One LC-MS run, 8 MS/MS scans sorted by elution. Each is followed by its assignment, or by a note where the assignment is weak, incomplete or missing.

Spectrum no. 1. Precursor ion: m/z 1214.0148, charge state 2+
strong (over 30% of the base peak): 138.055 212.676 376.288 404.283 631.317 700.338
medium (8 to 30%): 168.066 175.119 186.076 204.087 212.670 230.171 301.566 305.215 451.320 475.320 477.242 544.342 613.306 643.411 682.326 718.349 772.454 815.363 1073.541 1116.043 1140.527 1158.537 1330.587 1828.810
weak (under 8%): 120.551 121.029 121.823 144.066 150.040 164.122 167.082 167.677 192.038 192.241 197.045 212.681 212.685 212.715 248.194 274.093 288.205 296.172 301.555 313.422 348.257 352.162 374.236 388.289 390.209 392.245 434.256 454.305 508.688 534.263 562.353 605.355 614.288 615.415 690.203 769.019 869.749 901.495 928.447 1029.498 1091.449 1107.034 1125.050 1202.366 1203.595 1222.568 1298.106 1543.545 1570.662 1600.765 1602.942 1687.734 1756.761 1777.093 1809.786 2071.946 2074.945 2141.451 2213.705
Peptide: (tmtpro)-VAS(ph)VEEGDETLDS(ph)PGSQSR (highly likely); (tmtpro)-VAS(ph)VEEGDET(ph)LDSPGSQSR (less likely)
The doubt is over which residue is modified.
Matched intensity: 46% | Order not fixed by the main ion series: S3-S13, Q17-S18
Interpreted peaks under the best match: y1 (175.119), y3 (390.209), y4 (477.242), y5 (534.263), y6 (631.317), b1 (404.283), b2 (475.320), y6-H2O (613.306), y6-NH3 (614.288), y7-H3PO4 (700.338), y8-H3PO4 (815.363), y9-H3PO4 (928.447), y10-H3PO4 (1029.498), y11-H3PO4 (1158.537), y13-H3PO4 (1330.587), y16-H3PO4 (1687.734), b3-H3PO4 (544.342), b4-H3PO4 (643.411), b5-H3PO4 (772.454), b6-H3PO4 (901.495), b8-H3PO4 (1073.541), a1 (376.288), whole tag (305.215)

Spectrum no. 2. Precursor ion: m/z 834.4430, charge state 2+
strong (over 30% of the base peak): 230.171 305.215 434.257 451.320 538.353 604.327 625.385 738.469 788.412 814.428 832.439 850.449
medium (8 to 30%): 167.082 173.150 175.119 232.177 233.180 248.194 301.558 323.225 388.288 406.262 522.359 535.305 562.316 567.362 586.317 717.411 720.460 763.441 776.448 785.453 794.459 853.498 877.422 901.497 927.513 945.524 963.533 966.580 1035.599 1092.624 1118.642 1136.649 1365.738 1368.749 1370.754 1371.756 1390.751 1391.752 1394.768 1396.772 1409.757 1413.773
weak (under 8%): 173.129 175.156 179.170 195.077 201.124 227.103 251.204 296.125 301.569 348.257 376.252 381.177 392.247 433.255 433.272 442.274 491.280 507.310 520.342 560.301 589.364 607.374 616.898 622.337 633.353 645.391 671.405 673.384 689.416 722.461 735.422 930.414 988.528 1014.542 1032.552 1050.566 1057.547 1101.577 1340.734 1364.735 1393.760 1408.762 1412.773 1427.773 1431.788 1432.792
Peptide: (tmtpro)-ETS(ph)LDISSK(tmtpro) (almost certain)
Matched intensity: 48% | Order not fixed by the main ion series: none
Interpreted peaks: y1 (451.320), y2 (538.353), y3 (625.385), y4 (738.469), y5 (853.498), y6 (966.580), b1 (434.257), b2 (535.305), b5 (930.414), y2-H2O (520.342), y3-H2O (607.374), y4-H2O (720.460), y7-H3PO4 (1035.599), y8-H3PO4 (1136.649), b3-H3PO4 (604.327), b4-H3PO4 (717.411), b5-H3PO4 (832.439), b6-H3PO4 (945.524), b7-H3PO4 (1032.552), a1 (406.262), a2 (507.310), precursor-H3PO4²⁺ (785.453), internal IS-CO (173.129), internal IS (201.124), whole tag (305.215)

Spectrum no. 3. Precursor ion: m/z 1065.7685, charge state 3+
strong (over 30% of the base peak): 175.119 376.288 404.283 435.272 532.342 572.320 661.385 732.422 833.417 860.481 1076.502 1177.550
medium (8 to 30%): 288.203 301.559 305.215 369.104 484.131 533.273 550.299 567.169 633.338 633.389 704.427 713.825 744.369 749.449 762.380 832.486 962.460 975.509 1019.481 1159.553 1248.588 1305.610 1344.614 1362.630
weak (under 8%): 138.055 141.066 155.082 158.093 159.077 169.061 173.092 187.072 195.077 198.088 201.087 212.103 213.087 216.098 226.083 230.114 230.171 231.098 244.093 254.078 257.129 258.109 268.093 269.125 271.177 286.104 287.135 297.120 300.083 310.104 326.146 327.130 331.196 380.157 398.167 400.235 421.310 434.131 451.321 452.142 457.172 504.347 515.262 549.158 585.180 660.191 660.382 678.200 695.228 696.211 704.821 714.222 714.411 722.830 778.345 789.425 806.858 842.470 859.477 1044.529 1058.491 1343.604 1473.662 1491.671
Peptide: (tmtpro)-VQEAQDSDSDT(ph)EGGAT(ph)GGEAEM(ox)DFLR (less likely); (tmtpro)-VQEAQDS(ph)DS(ph)DTEGGATGGEAEM(ox)DFLR (less likely); (tmtpro)-VQEAQDS(ph)DSDT(ph)EGGATGGEAEM(ox)DFLR (less likely); (tmtpro)-VQEAQDSDS(ph)DT(ph)EGGATGGEAEM(ox)DFLR (less likely)
The doubt is over which residue is modified.
Interpreted peaks under the best match: y1 (175.119), y2 (288.203), y3 (435.272), y4 (550.299), b1 (404.283), b2 (532.342), b3 (661.385), b4 (732.422), b5 (860.481), b6 (975.509), y1-NH3 (158.093), y2-NH3 (271.177), y4-NH3 (533.273), y5-CH4SO (633.338), y6-CH4SO (762.380), y7-CH4SO (833.417), y8-CH4SO (962.460), y9-CH4SO (1019.481), y10-CH4SO (1076.502), b4-H2O (714.411), b5-H2O (842.470), b7-H2O (1044.529), b8-H2O (1159.553), a1 (376.288), a2 (504.347), a3 (633.389), a4 (704.427), a5 (832.486), internal EG-CO (159.077), internal EG-H2O (169.061), internal EA-CO (173.092), internal EG (187.072), internal EA (201.087), internal QD-CO (216.098), internal QE-CO (230.114), internal QD (244.093), internal QE (258.109), whole tag (305.215)

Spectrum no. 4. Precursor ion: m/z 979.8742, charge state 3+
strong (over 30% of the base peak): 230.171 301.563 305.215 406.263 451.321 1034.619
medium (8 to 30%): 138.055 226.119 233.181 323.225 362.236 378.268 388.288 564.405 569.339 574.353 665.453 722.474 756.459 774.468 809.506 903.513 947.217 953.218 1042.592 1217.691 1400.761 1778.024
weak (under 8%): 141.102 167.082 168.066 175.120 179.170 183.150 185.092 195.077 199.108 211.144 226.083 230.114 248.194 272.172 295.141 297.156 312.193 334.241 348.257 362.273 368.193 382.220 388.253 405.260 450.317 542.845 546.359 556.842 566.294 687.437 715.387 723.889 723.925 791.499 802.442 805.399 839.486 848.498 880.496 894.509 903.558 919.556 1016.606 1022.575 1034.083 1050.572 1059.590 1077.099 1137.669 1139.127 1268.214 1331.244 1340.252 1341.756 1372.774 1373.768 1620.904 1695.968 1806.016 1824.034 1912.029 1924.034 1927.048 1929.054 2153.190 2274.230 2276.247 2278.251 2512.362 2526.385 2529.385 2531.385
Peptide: (tmtpro)-TPALS(ph)PQRPLTTQQPQSGTLK(tmtpro) (highly likely)
Matched intensity: 57% | Order not fixed by the main ion series: P2-A3, P6-Q14, P15-Q16
Interpreted peaks: y1 (451.321), y2 (564.405), y3 (665.453), y4 (722.474), y5 (809.506), y5²⁺ (405.260), y7 (1034.619), y16²⁺ (1042.592), b1 (406.263), b3 (574.353), b4 (687.437), y5-H2O (791.499), y6-H2O (919.556), y7-H2O (1016.606), y10-H2O (1373.768), y16-NH3²⁺ (1034.083), y17-H3PO4 (2153.190), y17-H3PO4²⁺ (1077.099), y20-H3PO4²⁺ (1217.691), b5-H3PO4 (756.459), b8-H3PO4 (1137.669), b8-H3PO4²⁺ (569.339), b13-H3PO4²⁺ (839.486), b14-H3PO4 (1806.016), b14-H3PO4²⁺ (903.513), b17-H3PO4²⁺ (1059.590), b19-H3PO4 (2276.247), a1 (378.268), a3 (546.359), precursor-H3PO4³⁺ (947.217), internal PL-CO (183.150), internal PL (211.144), internal PQ (226.119), internal TQ (230.114), internal PLT (312.193), internal PQR (382.220), whole tag (305.215)

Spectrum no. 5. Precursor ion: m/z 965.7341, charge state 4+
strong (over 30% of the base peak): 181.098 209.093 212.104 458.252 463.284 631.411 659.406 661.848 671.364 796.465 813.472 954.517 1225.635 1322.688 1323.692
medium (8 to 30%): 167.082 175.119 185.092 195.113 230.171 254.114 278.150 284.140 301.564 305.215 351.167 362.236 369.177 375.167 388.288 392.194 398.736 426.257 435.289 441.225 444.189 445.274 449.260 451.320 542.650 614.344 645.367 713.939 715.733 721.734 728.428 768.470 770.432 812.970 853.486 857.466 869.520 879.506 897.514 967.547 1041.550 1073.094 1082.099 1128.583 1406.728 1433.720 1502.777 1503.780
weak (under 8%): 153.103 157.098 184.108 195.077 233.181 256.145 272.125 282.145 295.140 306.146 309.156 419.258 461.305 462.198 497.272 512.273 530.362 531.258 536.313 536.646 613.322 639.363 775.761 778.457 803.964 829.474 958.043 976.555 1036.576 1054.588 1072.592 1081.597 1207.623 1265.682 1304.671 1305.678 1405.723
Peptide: (tmtpro)-GTPVHTPK(tmtpro)ES(ph)PAGTPNPT(ph)PPSSPSVGGVPWR (highly likely); (tmtpro)-GTPVHTPK(tmtpro)ES(ph)PAGT(ph)PNPTPPSSPSVGGVPWR (less likely)
The doubt is over which residue is modified.
Matched intensity: 73% | Order not fixed by the main ion series: P3-V4, P7-K8, S10-T18, G27-V28, P29-W30
Interpreted peaks under the best match: y1 (175.119), y3 (458.252), y5 (614.344), y6 (671.364), y7 (770.432), y8 (857.466), y9 (954.517), y10 (1041.550), y11 (1128.583), y12 (1225.635), y12²⁺ (613.322), y13 (1322.688), y13²⁺ (661.848), b1 (362.236), b2 (463.284), b4 (659.406), b5 (796.465), b5²⁺ (398.736), b6 (897.514), b6²⁺ (449.260), b8²⁺ (713.939), b9²⁺ (778.457), y3-NH3 (441.225), y10-H2O²⁺ (512.273), y12-H2O (1207.623), y13-H2O (1304.671), y14-H3PO4 (1405.723), y15-H3PO4 (1502.777), b2-H2O (445.274), b6-H2O (879.506), b7-H2O (976.555), b10-H3PO4²⁺ (812.970), b16-H3PO4²⁺ (1081.597), a2 (435.289), a4 (631.411), a5 (768.470), a6 (869.520), internal VG (157.098), internal PS-H2O (167.082), internal PN-CO (184.108), internal PS (185.092), internal PP (195.113), internal PN (212.104), internal PSS-H2O (254.114), internal PW-CO (256.145), internal PSS (272.125), internal PPS (282.145), internal PW (284.140), internal PNP (309.156), internal PPSS (369.177), internal PSVGGV (497.272), internal PK(tmtpro) (530.362), whole tag (305.215), b10-H3PO4²⁺ M+1 (813.472), b16-H3PO4²⁺ M+1 (1082.099), y13-H2O M+1 (1305.678), y13 M+1 (1323.692), y14-H3PO4 M+1 (1406.728), y15-H3PO4 M+1 (1503.780)

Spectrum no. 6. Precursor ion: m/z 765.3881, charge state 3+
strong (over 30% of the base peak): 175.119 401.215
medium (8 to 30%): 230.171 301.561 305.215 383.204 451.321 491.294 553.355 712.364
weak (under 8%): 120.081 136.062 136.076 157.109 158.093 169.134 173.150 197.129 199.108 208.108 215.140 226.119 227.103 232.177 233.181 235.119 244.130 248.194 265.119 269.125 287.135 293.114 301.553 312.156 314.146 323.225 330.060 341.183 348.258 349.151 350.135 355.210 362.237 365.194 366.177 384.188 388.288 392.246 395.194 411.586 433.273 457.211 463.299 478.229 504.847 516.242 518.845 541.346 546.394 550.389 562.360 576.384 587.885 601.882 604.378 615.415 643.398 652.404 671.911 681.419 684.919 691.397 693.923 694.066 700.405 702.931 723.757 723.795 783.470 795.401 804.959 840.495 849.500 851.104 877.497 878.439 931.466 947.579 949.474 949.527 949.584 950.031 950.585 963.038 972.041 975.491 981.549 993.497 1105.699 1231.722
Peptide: (tmtpro)-WLK(tmtpro)S(ph)PTT(ph)PVDPER (highly likely)
Matched intensity: 58% | Order not fixed by the main ion series: S4-T7, P8-V9, P11-E12
Interpreted peaks: y1 (175.119), y3 (401.215), y4 (516.242), y6 (712.364), b1 (491.294), b2 (604.378), b3²⁺ (518.845), y1-H2O (157.109), y1-NH3 (158.093), y2-NH3 (287.135), y3-H2O (383.204), y3-NH3 (384.188), y7-H3PO4 (795.401), y9-H3PO4 (993.497), b4-H3PO4 (1105.699), b4-H3PO4²⁺ (553.355), b5-H3PO4²⁺ (601.882), b6-H3PO4²⁺ (652.404), a1 (463.299), a2 (576.384), internal PV-CO (169.134), internal PV (197.129), internal PT (199.108), internal PE (227.103), internal PVD (312.156), internal LK(tmtpro) (546.394), whole tag (305.215)

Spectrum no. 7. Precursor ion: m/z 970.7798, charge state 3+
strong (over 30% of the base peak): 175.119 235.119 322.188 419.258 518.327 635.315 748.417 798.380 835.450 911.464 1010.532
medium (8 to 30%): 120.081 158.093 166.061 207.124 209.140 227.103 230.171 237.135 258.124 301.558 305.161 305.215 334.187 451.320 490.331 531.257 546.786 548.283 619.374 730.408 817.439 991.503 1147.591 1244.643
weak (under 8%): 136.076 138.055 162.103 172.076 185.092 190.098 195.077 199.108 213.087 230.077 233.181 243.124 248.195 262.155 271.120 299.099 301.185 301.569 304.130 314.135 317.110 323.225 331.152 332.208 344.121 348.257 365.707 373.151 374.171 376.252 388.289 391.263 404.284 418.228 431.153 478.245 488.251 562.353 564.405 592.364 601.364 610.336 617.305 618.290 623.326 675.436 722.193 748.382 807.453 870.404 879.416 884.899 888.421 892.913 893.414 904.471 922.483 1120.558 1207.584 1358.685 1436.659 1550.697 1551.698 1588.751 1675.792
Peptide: (tmtpro)-NVTESSS(ph)FSGGDNPHVLYSPEFR (more likely than not); (tmtpro)-NVTESSSFS(ph)GGDNPHVLYSPEFR (less likely)
The doubt is over which residue is modified.
Interpreted peaks under the best match: y1 (175.119), y2 (322.188), y4 (548.283), y5 (635.315), y6 (798.380), y7 (911.464), y8 (1010.532), y9 (1147.591), y10 (1244.643), y11 (1358.685), b1 (419.258), b2 (518.327), b3 (619.374), b4 (748.417), b5 (835.450), b6 (922.483), y1-NH3 (158.093), y2-NH3 (305.161), y4-NH3 (531.257), y5-H2O (617.305), y5-NH3 (618.290), b3-H2O (601.364), b4-H2O (730.408), b5-H2O (817.439), b6-H2O (904.471), b7-H3PO4 (991.503), a1 (391.263), a2 (490.331), a5 (807.453), internal SP (185.092), internal PE-CO (199.108), internal PH-CO (207.124), internal HV-CO (209.140), internal PE (227.103), internal DN (230.077), internal PH (235.119), internal HV (237.135), internal SPE (314.135), internal SGGD (317.110), internal PHV (334.187), internal GGDN (344.121), internal PEF (374.171), internal PHVLY (610.336), Imm-F (120.081), Imm-Y (136.076), whole tag (305.215)

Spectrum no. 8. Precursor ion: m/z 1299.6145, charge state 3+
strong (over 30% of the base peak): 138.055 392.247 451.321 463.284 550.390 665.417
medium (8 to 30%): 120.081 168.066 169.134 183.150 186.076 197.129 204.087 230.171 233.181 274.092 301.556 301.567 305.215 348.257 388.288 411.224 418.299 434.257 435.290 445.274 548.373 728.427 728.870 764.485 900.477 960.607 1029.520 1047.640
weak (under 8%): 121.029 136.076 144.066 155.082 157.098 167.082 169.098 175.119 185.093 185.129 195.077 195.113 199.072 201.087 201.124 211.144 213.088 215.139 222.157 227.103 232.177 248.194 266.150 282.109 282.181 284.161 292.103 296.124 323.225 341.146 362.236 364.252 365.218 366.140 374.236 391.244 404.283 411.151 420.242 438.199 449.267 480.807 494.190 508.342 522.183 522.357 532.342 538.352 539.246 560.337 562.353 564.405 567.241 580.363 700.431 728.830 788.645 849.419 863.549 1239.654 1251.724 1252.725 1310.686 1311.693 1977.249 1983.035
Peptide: (tmtpro)-SAPPAGDEPLAET(ph)ESES(ph)EAELAGFSPVVDVK(tmtpro) (less likely); (tmtpro)-SAPPAGDEPLAETES(ph)ES(ph)EAELAGFSPVVDVK(tmtpro) (less likely); (tmtpro)-SAPPAGDEPLAET(ph)ES(ph)ESEAELAGFSPVVDVK(tmtpro) (less likely)
The doubt is over which residue is modified.
Interpreted peaks under the best match: y1 (451.321), y2 (550.390), y3 (665.417), y4 (764.485), y5 (863.549), y6 (960.607), y6²⁺ (480.807), y7 (1047.640), y9 (1251.724), b1 (392.247), b2 (463.284), b3 (560.337), b5 (728.427), b7 (900.477), b8 (1029.520), b10 (1239.654), b11 (1310.686), y4-NH3²⁺ (374.236), b2-H2O (445.274), a1 (364.252), a2 (435.290), a3 (532.342), a5 (700.431), internal SP-CO (157.098), internal SP-H2O (167.082), internal AP (169.098), internal PV-CO (169.134), internal PL-CO (183.150), internal SP (185.093), internal LA (185.129), internal PP (195.113), internal PV (197.129), internal AE (201.087), internal PL (211.144), internal EP (227.103), internal APP (266.150), internal PLA (282.181), internal SPV (284.161), internal PAGD (341.146), internal EPLA (411.224), internal PPAGD (438.199), internal PPAGDE (567.241), Imm-F (120.081), whole tag (305.215), y9 M+1 (1252.725)

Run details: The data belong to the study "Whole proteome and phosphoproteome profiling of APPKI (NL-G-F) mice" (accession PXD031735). Species of origin: Mus musculus. Peptides were generated by digestion with trypsin. Instrument = Q Exactive HF; fragmentation = HCD.